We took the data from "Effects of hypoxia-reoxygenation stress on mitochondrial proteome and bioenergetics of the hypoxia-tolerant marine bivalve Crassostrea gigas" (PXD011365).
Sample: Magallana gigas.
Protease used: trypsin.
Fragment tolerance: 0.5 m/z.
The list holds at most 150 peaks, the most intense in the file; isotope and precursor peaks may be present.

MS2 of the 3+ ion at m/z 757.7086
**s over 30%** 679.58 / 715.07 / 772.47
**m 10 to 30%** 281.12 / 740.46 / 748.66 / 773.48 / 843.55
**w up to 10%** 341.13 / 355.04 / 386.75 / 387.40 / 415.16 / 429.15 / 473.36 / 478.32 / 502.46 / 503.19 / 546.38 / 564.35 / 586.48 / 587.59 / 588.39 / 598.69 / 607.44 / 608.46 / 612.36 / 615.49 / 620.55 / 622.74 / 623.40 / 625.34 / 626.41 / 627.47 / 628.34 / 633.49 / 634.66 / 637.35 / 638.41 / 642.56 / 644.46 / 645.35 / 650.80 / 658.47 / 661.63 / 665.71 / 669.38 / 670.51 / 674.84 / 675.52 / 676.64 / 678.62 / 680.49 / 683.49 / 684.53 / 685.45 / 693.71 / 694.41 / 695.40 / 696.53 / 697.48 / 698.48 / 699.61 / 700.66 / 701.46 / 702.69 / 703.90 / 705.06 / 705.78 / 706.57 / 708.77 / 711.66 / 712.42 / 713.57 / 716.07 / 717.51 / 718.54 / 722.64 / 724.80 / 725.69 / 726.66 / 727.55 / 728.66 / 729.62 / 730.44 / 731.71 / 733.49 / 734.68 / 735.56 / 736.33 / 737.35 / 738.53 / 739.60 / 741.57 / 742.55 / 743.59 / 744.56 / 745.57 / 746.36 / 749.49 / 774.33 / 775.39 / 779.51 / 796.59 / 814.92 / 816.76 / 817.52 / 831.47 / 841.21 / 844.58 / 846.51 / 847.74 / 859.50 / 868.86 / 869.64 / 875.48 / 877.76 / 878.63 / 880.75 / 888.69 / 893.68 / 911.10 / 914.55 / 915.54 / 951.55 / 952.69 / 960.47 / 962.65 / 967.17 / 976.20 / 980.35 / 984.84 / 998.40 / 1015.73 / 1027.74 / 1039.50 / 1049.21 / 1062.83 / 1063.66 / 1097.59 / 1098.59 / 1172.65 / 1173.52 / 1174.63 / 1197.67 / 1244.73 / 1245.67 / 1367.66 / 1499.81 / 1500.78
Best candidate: NAEYM(+15.99)PYIVFLAAPSADVQR
Confidence in the match: very high
Modifications: oxidation on M5; Calculated mass: 2270.1042 Da; Precursor mass error: -0.1 ppm; Share of listed intensity explained: 42%; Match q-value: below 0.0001
Labelled peaks: 588.39 = y5+; 675.52 = y6+; 772.47 = y7+; 843.55 = y8+; 914.55 = y9+; 625.34 = b5+; 998.40 = b8+; 1097.59 = b9+; 1244.73 = b10+; 622.74 = b10++; 679.58 = b11++; 715.07 = b12++; 1499.81 = b13+; 626.41 = b5+ isotope; 773.48 = y7+ isotope; 844.58 = y8+ isotope; 915.54 = y9+ isotope; 1098.59 = b9+ isotope; 1245.67 = b10+ isotope; 1500.78 = b13+ isotope